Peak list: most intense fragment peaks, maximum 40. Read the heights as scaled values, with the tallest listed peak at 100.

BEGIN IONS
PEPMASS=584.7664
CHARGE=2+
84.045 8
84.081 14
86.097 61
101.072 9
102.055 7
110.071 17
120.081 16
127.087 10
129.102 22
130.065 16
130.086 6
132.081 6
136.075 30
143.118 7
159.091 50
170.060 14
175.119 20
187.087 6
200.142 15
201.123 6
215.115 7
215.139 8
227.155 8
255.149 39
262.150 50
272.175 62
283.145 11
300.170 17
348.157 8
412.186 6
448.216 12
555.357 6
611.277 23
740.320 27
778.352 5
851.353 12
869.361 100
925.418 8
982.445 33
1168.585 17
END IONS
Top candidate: WLEEYADSR, 0.99
PTMs: none
Elemental formula: C52H73N13O18
Precursor mass error: -1.2 ppm
Bond coverage: 7 of 8
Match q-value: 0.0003
Peak assignments: 869.361 [y7]; 272.175 [a2]; 86.097 [imm(L/I)]; 159.091 [imm(W)]; 262.150 [y2]; 982.445 [y8]; 136.075 [imm(Y)]; 740.320 [y6]; 611.277 [y5]; 175.119 [y1]; 300.170 [b2]; 448.216 [y4]; 851.353 [y7-H2O]; 84.045 [imm(E-H2O)]; 102.055 [imm(E)]

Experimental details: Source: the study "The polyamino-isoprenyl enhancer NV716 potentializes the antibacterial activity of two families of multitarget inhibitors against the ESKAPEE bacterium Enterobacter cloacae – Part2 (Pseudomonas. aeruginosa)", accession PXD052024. The sample material stems from Pseudomonas aeruginosa BWHPSA046. Digestion: trypsin. The instrument in this experiment was Q Exactive Plus. These are deconvoluted peaks, so an ion of higher charge, the precursor included, can appear at its 1+ m/z.